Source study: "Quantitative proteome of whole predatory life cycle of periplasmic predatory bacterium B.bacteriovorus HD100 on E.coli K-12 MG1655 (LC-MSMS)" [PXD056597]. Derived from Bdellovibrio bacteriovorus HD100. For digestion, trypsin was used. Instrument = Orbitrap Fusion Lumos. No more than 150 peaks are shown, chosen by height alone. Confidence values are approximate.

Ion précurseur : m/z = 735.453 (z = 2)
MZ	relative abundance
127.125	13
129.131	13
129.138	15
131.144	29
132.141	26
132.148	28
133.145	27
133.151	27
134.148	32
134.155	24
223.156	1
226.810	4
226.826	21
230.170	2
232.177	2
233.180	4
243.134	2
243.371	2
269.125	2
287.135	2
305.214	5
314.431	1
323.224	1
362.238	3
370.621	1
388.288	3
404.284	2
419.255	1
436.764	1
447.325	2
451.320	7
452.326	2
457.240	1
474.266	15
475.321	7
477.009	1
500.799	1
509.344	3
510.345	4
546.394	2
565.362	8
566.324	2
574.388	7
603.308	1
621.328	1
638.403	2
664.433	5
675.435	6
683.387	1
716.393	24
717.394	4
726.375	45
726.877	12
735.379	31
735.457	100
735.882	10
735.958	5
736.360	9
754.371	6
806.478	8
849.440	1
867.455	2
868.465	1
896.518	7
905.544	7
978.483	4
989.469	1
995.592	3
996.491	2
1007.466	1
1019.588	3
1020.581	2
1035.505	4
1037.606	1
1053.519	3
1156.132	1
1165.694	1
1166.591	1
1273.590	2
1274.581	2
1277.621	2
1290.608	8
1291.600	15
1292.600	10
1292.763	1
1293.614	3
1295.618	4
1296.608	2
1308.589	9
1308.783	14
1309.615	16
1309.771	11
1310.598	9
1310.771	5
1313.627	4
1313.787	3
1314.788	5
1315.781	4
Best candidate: [TMTpro]-GLVTMVNK[TMTpro]
ID confidence: 99%
Calculated monoisotopic mass: 1468.8933 Da
Cleavages seen: 7 of 7
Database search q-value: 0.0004
Order not shown by the fragments: none
Matched peaks:
tag reporter	127.125
tag reporter	129.131
tag reporter	129.138
tag reporter	131.144
tag reporter	132.141
tag reporter	132.148
tag reporter	133.145
tag reporter	133.151
tag reporter	134.148
tag reporter	134.155
tag ion	305.214
b_1	362.238
a_2	447.325
y_1	451.320
y_1 iso1	452.326
b_2	475.321
a_3	546.394
y_2	565.362
b_3	574.388
y_3	664.433
b_4	675.435
precursor^2	735.457
precursor^2 iso1	735.958
b_5	806.478
y_5	896.518
b_6	905.544
y_6	995.592
b_7	1019.588